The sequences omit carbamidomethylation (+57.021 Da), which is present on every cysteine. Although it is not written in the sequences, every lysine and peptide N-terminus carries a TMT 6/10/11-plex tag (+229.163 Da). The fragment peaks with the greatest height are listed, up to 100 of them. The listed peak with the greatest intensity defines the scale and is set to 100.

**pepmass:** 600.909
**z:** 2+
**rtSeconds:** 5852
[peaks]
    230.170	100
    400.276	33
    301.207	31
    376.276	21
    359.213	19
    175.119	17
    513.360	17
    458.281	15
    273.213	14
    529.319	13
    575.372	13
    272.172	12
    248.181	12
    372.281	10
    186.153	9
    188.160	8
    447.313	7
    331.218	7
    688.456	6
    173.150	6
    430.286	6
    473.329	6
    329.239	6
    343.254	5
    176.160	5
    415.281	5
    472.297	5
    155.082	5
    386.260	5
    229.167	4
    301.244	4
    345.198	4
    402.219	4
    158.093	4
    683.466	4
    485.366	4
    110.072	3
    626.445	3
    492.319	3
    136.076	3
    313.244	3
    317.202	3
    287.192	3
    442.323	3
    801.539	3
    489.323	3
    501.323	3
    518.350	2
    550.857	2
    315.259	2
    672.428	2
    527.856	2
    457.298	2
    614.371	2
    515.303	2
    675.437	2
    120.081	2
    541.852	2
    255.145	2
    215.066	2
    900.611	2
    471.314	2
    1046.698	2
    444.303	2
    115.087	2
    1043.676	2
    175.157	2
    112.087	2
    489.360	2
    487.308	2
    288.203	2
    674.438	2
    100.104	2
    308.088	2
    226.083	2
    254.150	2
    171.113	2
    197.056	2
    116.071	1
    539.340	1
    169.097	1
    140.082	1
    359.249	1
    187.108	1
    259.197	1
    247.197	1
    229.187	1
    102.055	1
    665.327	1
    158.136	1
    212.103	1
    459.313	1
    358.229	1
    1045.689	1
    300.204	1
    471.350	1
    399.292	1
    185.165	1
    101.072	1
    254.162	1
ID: AVIIGAAK (firm)
Modified residues: only the fixed ones; Formula: C50[13C]8H103N11[15N]2O13; Calculated monoisotopic mass: 1199.8007 Da; Share of listed intensity explained: 50%; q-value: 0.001; From protein: Delta CA (EMIHUDRAFT_436031, R1EGY0); Location: 37-44; Residues the ladder does not order: none
Ions assigned:
* 230.170 = cleaved tag
* 273.213 = a1
* 301.207 = b1
* 359.249 = y1-NH3
* 372.281 = a2
* 376.276 = y1
* 400.276 = b2
* 430.286 = y2-NH3
* 447.313 = y2
* 485.366 = a3
* 501.323 = y3-NH3
* 513.360 = b3
* 518.350 = y3
* 575.372 = y4
* 626.445 = b4
* 683.466 = b5
* 688.456 = y5
* 801.539 = y6
* 900.611 = y7

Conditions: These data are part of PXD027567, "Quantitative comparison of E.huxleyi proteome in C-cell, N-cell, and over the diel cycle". The sample comes from Emiliania huxleyi. Digestion: trypsin. Measured on Q Exactive HF (HCD).